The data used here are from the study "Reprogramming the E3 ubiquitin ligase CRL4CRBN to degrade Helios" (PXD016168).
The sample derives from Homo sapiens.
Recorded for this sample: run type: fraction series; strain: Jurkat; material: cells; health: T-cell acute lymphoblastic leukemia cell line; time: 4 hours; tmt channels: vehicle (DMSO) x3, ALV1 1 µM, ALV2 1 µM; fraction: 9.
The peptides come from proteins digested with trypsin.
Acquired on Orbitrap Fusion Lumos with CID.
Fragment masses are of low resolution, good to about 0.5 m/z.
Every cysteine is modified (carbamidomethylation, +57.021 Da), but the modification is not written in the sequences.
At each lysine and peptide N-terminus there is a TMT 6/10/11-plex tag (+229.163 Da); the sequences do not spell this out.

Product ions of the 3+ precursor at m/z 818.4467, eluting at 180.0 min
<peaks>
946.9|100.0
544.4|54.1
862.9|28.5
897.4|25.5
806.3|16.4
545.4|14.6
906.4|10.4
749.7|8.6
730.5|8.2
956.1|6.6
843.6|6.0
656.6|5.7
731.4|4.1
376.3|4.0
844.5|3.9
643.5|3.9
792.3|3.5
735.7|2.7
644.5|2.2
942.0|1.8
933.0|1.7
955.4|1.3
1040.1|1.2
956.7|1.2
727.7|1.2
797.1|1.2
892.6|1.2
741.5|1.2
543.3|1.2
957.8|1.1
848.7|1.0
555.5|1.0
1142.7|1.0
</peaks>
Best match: LQAEWHDSDWILSVPAK
ID confidence: 0.99
PTMs: only the fixed ones
Elemental formula: C108[13C]8H175N25[15N]2O31
Calculated mass: 2452.3156 Da
Precursor mass error: +1.1 ppm
Cleavages seen: 7 of 16
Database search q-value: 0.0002
Protein match: ATP-dependent RNA helicase DDX50 (DDX50, Q9BQ39)
Taxon: Homo sapiens
Measured neutral mass: 2452.318 Da
Peak identities:
y1+: 376.3
y3+: 544.4
y3+ M+1: 545.4
y4+: 643.5
b9++: 656.6
y5+: 730.5
y5+ M+1: 731.4
b10++: 749.7
b11++: 806.3
y6+: 843.6
y6+ M+1: 844.5
b13-H2O++ or b13-NH3++: 897.4
b13++: 906.4
b14-H2O++ or b14-NH3++: 946.9